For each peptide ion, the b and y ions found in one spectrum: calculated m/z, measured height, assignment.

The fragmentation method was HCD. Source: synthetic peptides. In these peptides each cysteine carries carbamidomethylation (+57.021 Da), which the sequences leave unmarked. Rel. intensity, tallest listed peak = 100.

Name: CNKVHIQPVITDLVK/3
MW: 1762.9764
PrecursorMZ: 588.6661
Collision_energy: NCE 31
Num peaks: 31
147.11 23 y1
246.18 10 y2
275.08 7 b2
320.16 14 b5++
359.27 11 y3
376.70 19 b6++
394.25 1 y7++
403.18 2 b3
440.73 49 b7++
442.78 30 y8++
474.29 5 y4
489.25 5 b8++
502.24 8 b4
538.79 16 b9++
575.34 20 y5
595.33 8 b10++
631.88 7 y11++
681.41 2 y12++
688.42 34 y6
703.37 37 b12++
745.46 7 y13++
752.39 21 b6
759.91 8 b13++
787.49 12 y7
802.48 6 y14++
809.44 2 b14++
880.45 17 b7
884.55 100 y8
1012.60 7 y9
1076.57 2 b9
1125.69 4 y10

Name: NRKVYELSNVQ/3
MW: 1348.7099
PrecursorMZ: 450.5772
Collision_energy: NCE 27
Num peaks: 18
147.08 100 y1
246.14 9 y2
249.66 1 b4++
271.15 3 b2
331.19 1 b5++
360.19 1 y3
395.71 5 b6++
399.25 2 b3
452.26 16 b7++
495.77 15 b8++
498.31 6 b4
552.79 73 b9++
602.33 32 b10++
661.38 3 b5
790.42 9 b6
903.50 5 b7
990.54 3 b8
1104.58 8 b9

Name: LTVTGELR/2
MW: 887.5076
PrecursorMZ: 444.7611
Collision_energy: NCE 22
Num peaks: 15
175.12 2 y1
215.14 68 b2
288.16 1 y5++
288.20 6 y2
314.21 3 b3
337.70 20 y6++
388.22 6 y7++
415.26 8 b4
417.25 3 y3
472.28 1 b5
474.27 35 y4
575.31 76 y5
601.32 1 b6
674.38 100 y6
775.43 21 y7